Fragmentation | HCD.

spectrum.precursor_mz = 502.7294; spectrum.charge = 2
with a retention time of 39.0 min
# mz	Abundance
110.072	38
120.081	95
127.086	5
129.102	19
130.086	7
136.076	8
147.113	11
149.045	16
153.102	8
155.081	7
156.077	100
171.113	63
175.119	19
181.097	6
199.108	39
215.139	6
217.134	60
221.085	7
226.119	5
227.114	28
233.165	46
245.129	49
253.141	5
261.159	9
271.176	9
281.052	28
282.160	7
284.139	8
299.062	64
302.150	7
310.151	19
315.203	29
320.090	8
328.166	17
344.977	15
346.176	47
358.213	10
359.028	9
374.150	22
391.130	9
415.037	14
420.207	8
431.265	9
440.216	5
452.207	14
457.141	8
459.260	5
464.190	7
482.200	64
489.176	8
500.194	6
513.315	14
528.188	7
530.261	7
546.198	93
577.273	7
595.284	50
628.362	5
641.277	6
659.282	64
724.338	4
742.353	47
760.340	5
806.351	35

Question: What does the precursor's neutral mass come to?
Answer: The m/z less the proton mass (1.00728), all multiplied by 2, is 1003.444 Da.

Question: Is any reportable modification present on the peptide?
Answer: Yes. Modification(s): oxidation on M7.

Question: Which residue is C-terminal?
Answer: Histidine, written H.

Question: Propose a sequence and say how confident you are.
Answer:
- TPFLGDM[+15.9949]AH (prob. 0.99)

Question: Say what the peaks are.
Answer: 110.072 imm. H, 120.081 imm. F, 156.077 y1, 171.113 a2, 181.097 b2-H2O, 199.108 b2, 217.134 int. PF-CO, 227.114 y2, 233.165 int. FL-CO, 245.129 int. PF, 261.159 int. FL, 310.151 y3-CH4SO, 320.090 int. GDM[+15.9949], 328.166 b3-H2O, 346.176 b3, 358.213 int. PFL, 374.150 y3, 391.130 int. GDM[+15.9949]A, 420.207 y8-CH4SO²⁺, 431.265 a4, 452.207 y8²⁺, 459.260 b4, 482.200 y5-CH4SO, 489.176 y4, 528.188 y5-H2O, 530.261 int. PFLGD, 546.198 y5, 595.284 y6-CH4SO, 641.277 y6-H2O, 659.282 y6, 742.353 y7-CH4SO, 760.340 b7-H2O, 806.351 y7

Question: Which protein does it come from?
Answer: 5'-nucleotidase domain-containing protein 2 (NT5DC2, Q9H857), residues 510 to 518.